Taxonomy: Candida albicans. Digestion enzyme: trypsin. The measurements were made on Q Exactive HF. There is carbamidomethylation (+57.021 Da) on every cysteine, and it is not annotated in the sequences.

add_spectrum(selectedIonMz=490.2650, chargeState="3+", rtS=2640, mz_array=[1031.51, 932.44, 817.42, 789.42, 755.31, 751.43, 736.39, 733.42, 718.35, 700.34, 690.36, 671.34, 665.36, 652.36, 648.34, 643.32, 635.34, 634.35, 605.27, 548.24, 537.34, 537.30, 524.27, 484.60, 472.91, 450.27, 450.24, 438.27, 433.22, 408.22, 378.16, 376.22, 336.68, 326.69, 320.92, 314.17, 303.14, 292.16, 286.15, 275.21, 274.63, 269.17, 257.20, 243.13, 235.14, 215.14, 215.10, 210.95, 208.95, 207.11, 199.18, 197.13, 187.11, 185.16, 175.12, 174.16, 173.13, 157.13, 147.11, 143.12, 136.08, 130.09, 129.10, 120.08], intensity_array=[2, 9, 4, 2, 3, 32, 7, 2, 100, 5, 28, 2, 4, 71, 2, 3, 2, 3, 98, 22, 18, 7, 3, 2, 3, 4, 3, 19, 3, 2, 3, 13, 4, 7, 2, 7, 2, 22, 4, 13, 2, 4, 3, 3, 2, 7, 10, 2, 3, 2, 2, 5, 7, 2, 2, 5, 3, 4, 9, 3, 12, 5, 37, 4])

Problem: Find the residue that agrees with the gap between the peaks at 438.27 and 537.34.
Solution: Between the peaks lies a gap of 99.07, matching valine (V), for which the residue mass is 99.07.

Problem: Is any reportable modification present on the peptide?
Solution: Yes, specifically deamidation on N4.

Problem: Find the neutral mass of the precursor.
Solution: It comes to 1467.773 Da, via (m/z − 1.00728) × 3.

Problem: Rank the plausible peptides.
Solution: REFN(deam)GLVDVYKK (0.99)

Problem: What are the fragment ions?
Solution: [(147.11, "y1"), (275.21, "y2"), (438.27, "y3"), (537.34, "y4"), (269.17, "y4++"), (652.36, "y5"), (326.69, "y5++"), (751.43, "y6"), (376.22, "y6++"), (286.15, "b2"), (433.22, "b3"), (548.24, "b4"), (274.63, "b4++"), (605.27, "b5"), (303.14, "b5++"), (718.35, "b6"), (817.42, "b7"), (932.44, "b8"), (1031.51, "b9"), (129.10, "y1-H2O"), (130.09, "y1-NH3"), (257.20, "y2-H2O"), (634.35, "y5-H2O"), (635.34, "y5-NH3"), (733.42, "y6-H2O"), (700.34, "b6-H2O"), (690.36, "a6"), (789.42, "a7"), (187.11, "int(VD-CO)"), (215.10, "int(VD)"), (292.16, "int(YK)"), (314.17, "int(VDV)"), (378.16, "int(DVY)"), (120.08, "F immonium"), (136.08, "Y immonium")]

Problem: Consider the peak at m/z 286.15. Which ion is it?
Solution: m/z 286.15 = b2; the first 2 residues (RE), charge 1+.

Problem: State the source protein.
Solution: ADP/ATP translocase (PET9, Q5A516), residues 151 to 162.

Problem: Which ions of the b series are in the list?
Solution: b2, b3, b4, b5, b6, b7, b8 and b9.